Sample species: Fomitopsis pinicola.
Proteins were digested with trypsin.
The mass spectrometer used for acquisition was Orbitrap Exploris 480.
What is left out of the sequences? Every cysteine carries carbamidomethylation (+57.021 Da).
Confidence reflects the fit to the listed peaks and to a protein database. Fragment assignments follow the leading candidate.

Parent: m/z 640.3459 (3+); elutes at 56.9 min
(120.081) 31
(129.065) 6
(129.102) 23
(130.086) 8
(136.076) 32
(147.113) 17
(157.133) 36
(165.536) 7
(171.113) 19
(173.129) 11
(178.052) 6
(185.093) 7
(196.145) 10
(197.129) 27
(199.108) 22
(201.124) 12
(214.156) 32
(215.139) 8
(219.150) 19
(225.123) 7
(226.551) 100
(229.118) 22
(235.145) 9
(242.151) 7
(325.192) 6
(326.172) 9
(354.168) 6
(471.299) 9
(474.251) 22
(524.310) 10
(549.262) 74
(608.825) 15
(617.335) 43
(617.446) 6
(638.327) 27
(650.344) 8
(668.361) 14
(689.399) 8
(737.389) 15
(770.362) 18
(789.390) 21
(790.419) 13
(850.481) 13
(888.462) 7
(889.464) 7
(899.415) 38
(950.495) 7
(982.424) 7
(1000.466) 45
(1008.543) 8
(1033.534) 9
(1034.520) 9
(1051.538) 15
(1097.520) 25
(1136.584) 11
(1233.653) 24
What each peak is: 147.113 y1, 638.327 y5, 737.389 y6, 850.481 y7, 1008.543 y9, 1136.584 y11, 1233.653 y12, 617.335 y12²⁺, 242.151 b2, 129.102 y1-H2O, 130.086 y1-NH3, 608.825 y12-NH3²⁺, 225.123 b2-NH3, 354.168 b3-NH3, 668.361 b6-H2O, 950.495 b10-H2O, 1051.538 b11-H2O, 214.156 a2, 136.076 Imm-Y
ID: QIELTTPGAGTLVGYRDK (probable)
Modified residues: none
Calculated mass: 1918.0160 Da
Backbone bonds with an ion: 8 of 17
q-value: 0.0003
Protein: Carboxylic ester hydrolase (FOMPIDRAFT_129200, S8F890)
Residues the ladder does not order: Q1-I2, E3-T6, G8-A9, G10-T11, G14-D17
Apparently also in the isolation window: AIPTEMDLTYK, charge 2, m/z 641.32; its peaks: 524.310 y4, 899.415 y7, 1000.466 y8, 1097.520 y9